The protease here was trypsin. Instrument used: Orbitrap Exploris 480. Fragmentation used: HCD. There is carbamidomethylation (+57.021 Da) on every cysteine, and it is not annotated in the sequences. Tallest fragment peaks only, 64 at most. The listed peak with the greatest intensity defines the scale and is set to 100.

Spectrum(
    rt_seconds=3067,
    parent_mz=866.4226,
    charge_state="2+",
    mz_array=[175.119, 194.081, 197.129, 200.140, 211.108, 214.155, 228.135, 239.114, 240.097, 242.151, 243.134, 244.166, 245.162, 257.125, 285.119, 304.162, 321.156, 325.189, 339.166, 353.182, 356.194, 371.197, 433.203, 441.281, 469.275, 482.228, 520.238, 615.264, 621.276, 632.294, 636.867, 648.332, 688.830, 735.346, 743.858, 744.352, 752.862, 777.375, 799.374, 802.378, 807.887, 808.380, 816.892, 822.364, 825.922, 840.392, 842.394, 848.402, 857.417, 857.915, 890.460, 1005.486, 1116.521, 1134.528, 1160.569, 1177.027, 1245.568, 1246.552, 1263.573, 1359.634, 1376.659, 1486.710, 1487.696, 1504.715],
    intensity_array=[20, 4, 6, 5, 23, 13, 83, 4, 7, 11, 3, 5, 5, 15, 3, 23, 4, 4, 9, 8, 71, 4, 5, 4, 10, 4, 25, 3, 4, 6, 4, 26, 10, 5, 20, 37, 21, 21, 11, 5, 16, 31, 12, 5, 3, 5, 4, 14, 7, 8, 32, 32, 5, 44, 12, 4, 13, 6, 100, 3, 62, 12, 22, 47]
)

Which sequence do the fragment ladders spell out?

Precursor record: m/z 866.4226 | charge 2+ | neutral mass 1730.831 Da.

y series, C-terminal residue first, counted from water plus a proton (19.018):
y1 175.119: +156.101 = R
y2 304.162: +129.043 = E
y3 433.203: +129.041 = E
y4 520.238: +87.035 = S
y5 648.332: +128.094 = K
y6 777.375: +129.043 = E
y7 890.460: +113.085 = L/I
y8 1005.486: +115.026 = D
y9 1134.528: +129.042 = E
y10 1263.573: +129.045 = E
y11 1376.659: +113.086 = L/I
y12 1504.715: +128.056 = Q
How far from the last y ion to MH+? 227.12 = tentatively A + R, or L/I + N, or Q + V, order unknown

b ladder, read from the N-terminal end, beginning with a proton (1.007):
b2 228.135: +227.128 = tentatively A + R, or L/I + N, or Q + V, order unknown
b3 356.194: +128.059 = Q
b4 469.275: +113.081 = L/I
b 842.394: +373.119 = an unread stretch

Putting the steps together: <227.128>QLEEDLEKSEER. This is not a full sequence. L stands for leucine or isoleucine, which have the same mass.

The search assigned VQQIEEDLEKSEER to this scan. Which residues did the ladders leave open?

Gap 227.128 -> VQ (227.127)
Whole peptide: calculated 1730.832 Da, measured 1730.831.

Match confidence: confident
Ions assigned: y1 at 175.12, y2 at 304.16, y3 at 433.20, y4 at 520.24, y5 at 648.33, y6 at 777.38, y7 at 890.46, y8 at 1005.49, y9 at 1134.53, y10 at 1263.57, y10++ at 632.29, y11 at 1376.66, y11++ at 688.83, y12 at 1504.72, y12++ at 752.86, y13++ at 816.89, b2 at 228.14, b3 at 356.19, b4 at 469.28, b7 at 842.39, y9-H2O at 1116.52, y10-H2O at 1245.57, y10-NH3 at 1246.55, y11-NH3 at 1359.63, y12-H2O at 1486.71, y12-NH3 at 1487.70, y12-H2O++ at 743.86, y12-NH3++ at 744.35, y13-H2O++ at 807.89, y13-NH3++ at 808.38, b2-NH3 at 211.11, b3-NH3 at 339.17, a2 at 200.14, a4 at 441.28, precursor-H2O++ at 857.42, precursor-NH3++ at 857.92, int QI-CO at 214.16, int QI at 242.15, int IE at 243.13, int QQ at 257.13